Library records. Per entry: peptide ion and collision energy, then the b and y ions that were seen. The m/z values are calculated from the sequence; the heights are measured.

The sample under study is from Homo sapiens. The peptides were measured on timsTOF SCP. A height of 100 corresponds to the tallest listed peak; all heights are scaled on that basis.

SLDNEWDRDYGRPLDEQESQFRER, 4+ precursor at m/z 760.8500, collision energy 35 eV
316.15 ... 51 "b3", 411.71 ... 74 "y6(2+)", 540.27 ... 100 "y8(2+)",
559.24 ... 69 "b5", 662.30 ... 79 "y10(2+)", 718.84 ... 50 "y11(2+)",
754.33 ... 61 "b12(2+)", 767.37 ... 70 "y12(2+)", 955.46 ... 39 "y15(2+)",
981.43 ... 33 "b16(2+)", 1016.44 ... 67 "b8", 1109.99 ... 48 "b18(2+)",
1131.47 ... 26 "b9", 1148.54 ... 78 "y18(2+)"

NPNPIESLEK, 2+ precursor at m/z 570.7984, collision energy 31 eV
326.15 ... 90 "b3", 476.27 ... 55 "y4", 605.31 ... 97 "y5",
718.40 ... 25 "y6", 815.45 ... 100 "y7"

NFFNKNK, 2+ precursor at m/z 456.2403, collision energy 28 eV
261.16 ... 59 "y2", 262.12 ... 100 "b2", 389.25 ... 64 "y3",
409.19 ... 61 "b3", 503.29 ... 93 "y4", 650.36 ... 89 "y5",
797.43 ... 65 "y6"

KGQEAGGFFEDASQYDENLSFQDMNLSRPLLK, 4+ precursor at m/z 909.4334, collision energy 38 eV
443.22 ... 45 "b4", 461.72 ... 33 "b9(2+)", 514.26 ... 42 "b5",
526.25 ... 78 "b10(2+)", 583.76 ... 100 "b11(2+)", 619.28 ... 78 "b12(2+)",
628.30 ... 48 "b7", 657.86 ... 65 "y11(2+)", 662.79 ... 65 "b13(2+)",
726.82 ... 63 "b14(2+)", 731.40 ... 52 "y12(2+)", 774.91 ... 40 "y13(2+)",
775.37 ... 47 "b8", 808.35 ... 52 "b15(2+)", 826.55 ... 38 "y7",
831.46 ... 85 "y14(2+)", 922.44 ... 38 "b9", 940.59 ... 24 "y8",
953.00 ... 57 "y16(2+)", 1010.51 ... 43 "y17(2+)", 1043.95 ... 66 "b19(2+)",
1092.04 ... 23 "y18(2+)", 1156.07 ... 39 "y19(2+)", 1199.59 ... 27 "y20(2+)",
1452.64 ... 33 "b14"

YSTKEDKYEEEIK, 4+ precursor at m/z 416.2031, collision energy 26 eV
260.20 ... 44 "y2", 389.24 ... 57 "y3", 405.70 ... 42 "y6(2+)",
508.24 ... 34 "b8(2+)", 518.28 ... 52 "y4", 527.26 ... 29 "y8(2+)",
591.78 ... 100 "y9(2+)", 647.32 ... 67 "y5", 655.83 ... 36 "y10(2+)",
706.35 ... 26 "y11(2+)", 724.31 ... 54 "b6", 810.39 ... 27 "y6",
938.48 ... 26 "y7"

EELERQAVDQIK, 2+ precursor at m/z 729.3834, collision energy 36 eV
372.18 ... 51 "b3", 388.26 ... 99 "y3", 503.28 ... 63 "y4",
602.35 ... 16 "y5", 657.32 ... 26 "b5", 856.42 ... 45 "b7",
1070.51 ... 39 "b9", 1198.57 ... 100 "b10", 1311.65 ... 35 "b11"

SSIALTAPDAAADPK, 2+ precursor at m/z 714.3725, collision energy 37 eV
244.17 ... 58 "y2", 288.16 ... 100 "b3", 687.33 ... 29 "y7",
741.41 ... 7 "b8", 784.38 ... 96 "y8", 855.42 ... 43 "y9",
956.47 ... 18 "y10", 1140.59 ... 99 "y12"

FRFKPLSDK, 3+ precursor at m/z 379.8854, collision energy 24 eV
304.18 ... 99 "b2", 338.70 ... 53 "b5(2+)", 349.17 ... 57 "y3",
462.26 ... 71 "y4", 559.31 ... 11 "y5", 579.34 ... 100 "b4",
876.51 ... 67 "b7"